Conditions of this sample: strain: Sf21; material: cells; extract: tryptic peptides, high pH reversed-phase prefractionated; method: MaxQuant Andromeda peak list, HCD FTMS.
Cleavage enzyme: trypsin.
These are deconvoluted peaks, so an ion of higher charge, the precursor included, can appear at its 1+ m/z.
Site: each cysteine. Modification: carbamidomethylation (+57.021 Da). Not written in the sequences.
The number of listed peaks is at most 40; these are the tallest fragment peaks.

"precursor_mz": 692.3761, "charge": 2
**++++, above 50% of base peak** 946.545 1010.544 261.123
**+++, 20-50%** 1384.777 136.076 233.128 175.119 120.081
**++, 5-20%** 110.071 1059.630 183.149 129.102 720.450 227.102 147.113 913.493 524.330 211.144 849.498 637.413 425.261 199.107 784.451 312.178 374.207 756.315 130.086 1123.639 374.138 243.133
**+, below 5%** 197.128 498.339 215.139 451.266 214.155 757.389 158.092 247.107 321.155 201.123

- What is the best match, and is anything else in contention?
  YPLPEM[+15.9949]IVIHR
Conf.: confident, 99%

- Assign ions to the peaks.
  110.071 [immonium H], 136.076 [immonium Y], 158.092 [y1-NH3], 175.119 [y1], 183.149 [int. PL-CO], 199.107 [int. PE-CO], 211.144 [int. PL], 227.102 [int. PE], 233.128 [a2], 261.123 [b2], 312.178 [y2], 374.138 [int. PEM[+15.9949]], 374.207 [b3], 425.261 [y3], 524.330 [y4], 637.413 [y5], 720.450 [y6-CH4SO], 784.451 [y6], 849.498 [y7-CH4SO], 913.493 [y7], 946.545 [y8-CH4SO], 1010.544 [y8], 1059.630 [y9-CH4SO]

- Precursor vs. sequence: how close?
  Computed m/z 692.3763, giving -0.3 ppm error.

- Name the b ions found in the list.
  b2 and b3.

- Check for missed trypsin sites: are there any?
  No missed cleavages.